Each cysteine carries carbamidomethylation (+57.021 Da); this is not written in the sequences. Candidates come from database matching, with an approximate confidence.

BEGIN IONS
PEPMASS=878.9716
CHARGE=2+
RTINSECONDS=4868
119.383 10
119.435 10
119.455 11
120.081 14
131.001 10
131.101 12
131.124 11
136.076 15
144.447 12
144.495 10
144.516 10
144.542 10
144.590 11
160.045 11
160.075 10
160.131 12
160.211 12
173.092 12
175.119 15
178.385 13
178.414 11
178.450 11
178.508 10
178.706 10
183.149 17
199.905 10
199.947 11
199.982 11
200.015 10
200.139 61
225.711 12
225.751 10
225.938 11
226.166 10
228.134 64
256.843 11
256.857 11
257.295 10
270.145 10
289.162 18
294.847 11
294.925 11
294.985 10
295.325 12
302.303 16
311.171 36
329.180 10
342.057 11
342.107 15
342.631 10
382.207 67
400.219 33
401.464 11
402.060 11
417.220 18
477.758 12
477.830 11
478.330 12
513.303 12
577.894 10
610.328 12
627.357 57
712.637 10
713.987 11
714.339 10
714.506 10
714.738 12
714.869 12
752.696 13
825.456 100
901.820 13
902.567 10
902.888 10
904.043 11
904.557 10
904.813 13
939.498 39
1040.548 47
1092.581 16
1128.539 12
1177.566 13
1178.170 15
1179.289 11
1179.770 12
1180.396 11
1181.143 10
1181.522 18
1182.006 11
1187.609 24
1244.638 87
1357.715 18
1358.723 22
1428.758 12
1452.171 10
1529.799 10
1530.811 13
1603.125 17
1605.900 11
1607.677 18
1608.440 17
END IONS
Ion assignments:
m/z 175.119: y1
m/z 289.162: y2
m/z 417.220: y3
m/z 627.357: y5
m/z 825.456: y7
m/z 939.498: y8
m/z 1040.548: y9
m/z 1187.609: y10
m/z 1244.638: y11
m/z 1357.715: y12
m/z 1428.758: y13
m/z 1529.799: y14
m/z 228.134: b2
m/z 329.180: b3
m/z 400.219: b4
m/z 513.303: b5
m/z 610.328: y5-NH3
m/z 311.171: b3-H2O
m/z 382.207: b4-H2O
m/z 200.139: a2
m/z 173.092: internal-TA
m/z 120.081: imm(F)
m/z 1358.723: y12 13C
m/z 1530.811: y14 13C
ID: NITALGFTNPTPIQNR
Chance of being right: 99%
Precursor error: +1.1 ppm
Intensity explained: 47%
Bond coverage: 12 of 15
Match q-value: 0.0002
Species: Phaffia rhodozyma
Stretches of unproven order: N1-I2, P10-T11, P12-I13

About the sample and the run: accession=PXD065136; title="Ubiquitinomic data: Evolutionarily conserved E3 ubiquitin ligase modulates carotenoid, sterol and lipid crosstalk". Sample source (organism): Phaffia rhodozyma. The sample: strain: CBS 6938; material: cells; time: 12 h culture; extract: K-ε-GG ubiquitin remnant peptide enrichment. The peptides come from proteins digested with trypsin. Recorded with HCD fragmentation (instrument: Q Exactive HF-X).